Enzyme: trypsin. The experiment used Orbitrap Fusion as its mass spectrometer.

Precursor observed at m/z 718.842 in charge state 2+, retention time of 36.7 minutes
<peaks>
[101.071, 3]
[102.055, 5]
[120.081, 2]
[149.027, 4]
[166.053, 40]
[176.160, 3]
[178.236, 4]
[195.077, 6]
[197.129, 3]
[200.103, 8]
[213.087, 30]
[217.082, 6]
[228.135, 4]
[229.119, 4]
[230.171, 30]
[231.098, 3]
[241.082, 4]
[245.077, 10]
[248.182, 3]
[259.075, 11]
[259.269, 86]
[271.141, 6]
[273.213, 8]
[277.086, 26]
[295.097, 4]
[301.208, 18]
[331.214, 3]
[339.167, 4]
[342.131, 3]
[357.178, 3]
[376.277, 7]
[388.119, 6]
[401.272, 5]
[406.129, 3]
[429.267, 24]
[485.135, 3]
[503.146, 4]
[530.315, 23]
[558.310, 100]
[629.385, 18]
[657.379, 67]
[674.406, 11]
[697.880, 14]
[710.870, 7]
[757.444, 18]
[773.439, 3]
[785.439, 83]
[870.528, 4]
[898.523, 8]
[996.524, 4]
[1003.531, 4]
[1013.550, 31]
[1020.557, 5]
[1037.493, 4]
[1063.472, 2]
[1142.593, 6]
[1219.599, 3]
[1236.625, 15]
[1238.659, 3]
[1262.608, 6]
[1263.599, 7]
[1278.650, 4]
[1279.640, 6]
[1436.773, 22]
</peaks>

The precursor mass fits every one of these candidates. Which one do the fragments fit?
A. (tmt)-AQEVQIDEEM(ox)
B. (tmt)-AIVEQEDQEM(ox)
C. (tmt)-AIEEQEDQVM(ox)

A: (tmt)-AQEVQIDEEM(ox).

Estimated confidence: very high, 99%
Peak annotations: Q immonium 101.071; E immonium 102.055; y1 166.053; internal DE-CO 217.082; internal VQ 228.135; internal EV 229.119; intact tag 230.171; y2-CH4SO 231.098; internal DE 245.077; a1 273.213; y2-H2O 277.086; y2 295.097; b1 301.208; internal QEV-H2O 339.167; internal QEV 357.178; a2 401.272; y3-H2O 406.129; b2 429.267; a3 530.315; b3 558.310; a4 629.385; b4 657.379; a5 757.444; b5 785.439; a6 870.528; b6 898.523; b7-NH3 996.524; b7 1013.550; b8 1142.593